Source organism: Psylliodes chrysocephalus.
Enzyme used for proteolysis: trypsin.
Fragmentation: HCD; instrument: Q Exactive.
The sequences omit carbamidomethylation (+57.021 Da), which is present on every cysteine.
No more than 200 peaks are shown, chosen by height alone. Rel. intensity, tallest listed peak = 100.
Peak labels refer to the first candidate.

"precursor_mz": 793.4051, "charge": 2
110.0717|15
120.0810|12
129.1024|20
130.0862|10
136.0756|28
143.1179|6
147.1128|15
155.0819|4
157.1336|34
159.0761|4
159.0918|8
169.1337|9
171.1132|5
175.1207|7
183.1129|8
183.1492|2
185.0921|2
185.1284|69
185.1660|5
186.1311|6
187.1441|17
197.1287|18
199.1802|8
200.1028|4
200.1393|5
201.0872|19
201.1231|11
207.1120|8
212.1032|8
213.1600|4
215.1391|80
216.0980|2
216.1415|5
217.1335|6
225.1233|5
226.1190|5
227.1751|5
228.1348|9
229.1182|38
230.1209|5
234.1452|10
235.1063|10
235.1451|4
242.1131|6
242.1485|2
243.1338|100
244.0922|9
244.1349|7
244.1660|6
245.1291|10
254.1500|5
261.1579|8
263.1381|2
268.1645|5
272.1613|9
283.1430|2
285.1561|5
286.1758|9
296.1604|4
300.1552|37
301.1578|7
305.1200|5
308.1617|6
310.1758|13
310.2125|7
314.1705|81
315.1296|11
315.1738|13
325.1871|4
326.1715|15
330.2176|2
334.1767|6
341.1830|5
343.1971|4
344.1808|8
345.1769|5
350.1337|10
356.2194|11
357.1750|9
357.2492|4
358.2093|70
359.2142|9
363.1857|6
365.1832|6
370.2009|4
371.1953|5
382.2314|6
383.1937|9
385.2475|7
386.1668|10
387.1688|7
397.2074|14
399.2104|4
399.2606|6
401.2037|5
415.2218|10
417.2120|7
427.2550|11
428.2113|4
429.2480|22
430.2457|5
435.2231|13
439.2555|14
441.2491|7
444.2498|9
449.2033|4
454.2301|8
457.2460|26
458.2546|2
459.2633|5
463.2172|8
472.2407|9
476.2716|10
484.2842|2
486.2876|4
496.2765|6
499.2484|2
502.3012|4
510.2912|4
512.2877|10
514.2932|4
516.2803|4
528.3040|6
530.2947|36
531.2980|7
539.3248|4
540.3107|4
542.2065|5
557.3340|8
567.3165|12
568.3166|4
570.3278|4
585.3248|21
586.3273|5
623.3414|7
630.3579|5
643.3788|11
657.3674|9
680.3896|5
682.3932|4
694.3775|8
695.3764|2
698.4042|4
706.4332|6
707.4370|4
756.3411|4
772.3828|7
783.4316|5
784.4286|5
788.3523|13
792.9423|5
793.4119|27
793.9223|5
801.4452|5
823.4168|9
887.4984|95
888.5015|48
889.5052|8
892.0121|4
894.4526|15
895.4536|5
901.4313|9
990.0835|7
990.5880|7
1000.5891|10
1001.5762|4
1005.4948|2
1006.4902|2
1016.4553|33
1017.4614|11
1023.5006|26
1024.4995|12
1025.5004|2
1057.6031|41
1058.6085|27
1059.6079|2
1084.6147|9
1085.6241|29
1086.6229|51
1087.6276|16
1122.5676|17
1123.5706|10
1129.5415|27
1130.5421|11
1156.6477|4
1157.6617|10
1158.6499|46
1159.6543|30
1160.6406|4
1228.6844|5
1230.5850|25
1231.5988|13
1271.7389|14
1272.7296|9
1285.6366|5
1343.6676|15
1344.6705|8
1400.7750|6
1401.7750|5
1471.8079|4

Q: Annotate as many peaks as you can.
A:
147.11,y1
310.18,y2
457.25,y3
570.33,y4
657.37,y5
772.38,y6
901.43,y7
1016.46,y8
1230.59,y10
1343.67,y11
243.13,b2
356.22,b3
1129.54,b10
129.10,y1-H2O
130.09,y1-NH3
225.12,b2-H2O
439.26,b4-H2O
215.14,a2
326.17,int(ELT-H2O)
344.18,int(ELT)
463.22,int(DSIF)
120.08,immonium F
136.08,immonium Y
216.14,a2 isotope
244.13,b2 isotope
1017.46,y8 isotope
1130.54,b10 isotope
1231.60,y10 isotope
1344.67,y11 isotope

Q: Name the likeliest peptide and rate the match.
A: LELTLDEDSIFYK - secure
Probably mixed in: IAELTGLPFITAPNK (2+), giving b2 185.13, y2 261.16, b3 314.17, y3 358.21, b4 427.26, y4 429.25, b5 528.30, y5 530.29, b6 585.32, y6 643.38, b7 698.40, y8 887.50, y10 1057.60, y11 1158.65, y12 1271.74, y13 1400.78, y14 1471.81